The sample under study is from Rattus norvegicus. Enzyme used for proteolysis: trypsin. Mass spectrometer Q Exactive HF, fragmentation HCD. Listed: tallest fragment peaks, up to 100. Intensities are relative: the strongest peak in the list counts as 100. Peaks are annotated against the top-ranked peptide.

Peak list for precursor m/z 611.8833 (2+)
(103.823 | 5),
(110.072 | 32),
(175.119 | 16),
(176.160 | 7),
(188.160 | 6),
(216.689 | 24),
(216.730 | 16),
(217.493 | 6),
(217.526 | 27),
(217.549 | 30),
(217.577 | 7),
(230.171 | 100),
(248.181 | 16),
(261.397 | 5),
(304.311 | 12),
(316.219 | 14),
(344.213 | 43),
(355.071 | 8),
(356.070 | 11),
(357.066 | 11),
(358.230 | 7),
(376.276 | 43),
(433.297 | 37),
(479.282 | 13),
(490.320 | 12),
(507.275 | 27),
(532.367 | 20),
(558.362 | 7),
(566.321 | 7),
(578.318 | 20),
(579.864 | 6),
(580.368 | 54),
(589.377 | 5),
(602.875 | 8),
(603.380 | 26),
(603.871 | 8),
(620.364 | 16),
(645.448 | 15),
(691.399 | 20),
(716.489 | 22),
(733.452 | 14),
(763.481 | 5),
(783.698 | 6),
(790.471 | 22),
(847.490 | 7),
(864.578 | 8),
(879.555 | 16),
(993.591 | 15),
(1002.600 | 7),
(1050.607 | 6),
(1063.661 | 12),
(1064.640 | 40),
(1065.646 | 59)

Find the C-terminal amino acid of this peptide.
The residue is lysine (K).

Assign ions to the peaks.
intact tag (230.17), b1 (344.21), y1 (376.28), y2 (433.30), b2 (507.28), y5 (716.49), b5 (790.47), b4 (691.40), y3 (532.37), b3 (578.32), y6 (879.56), y4 (645.45), a1 (316.22), a2 (479.28), precursor-18^2 (602.88), b6 (847.49)

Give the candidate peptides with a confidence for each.
(+229.16)-NYALVGK(+229.16) - 99%

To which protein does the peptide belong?
Complement component C7 (C7, A0ABK0M8W6), residues 735 to 741.

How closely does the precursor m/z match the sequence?
The m/z should be 611.8816 in theory, so the error is +2.7 ppm.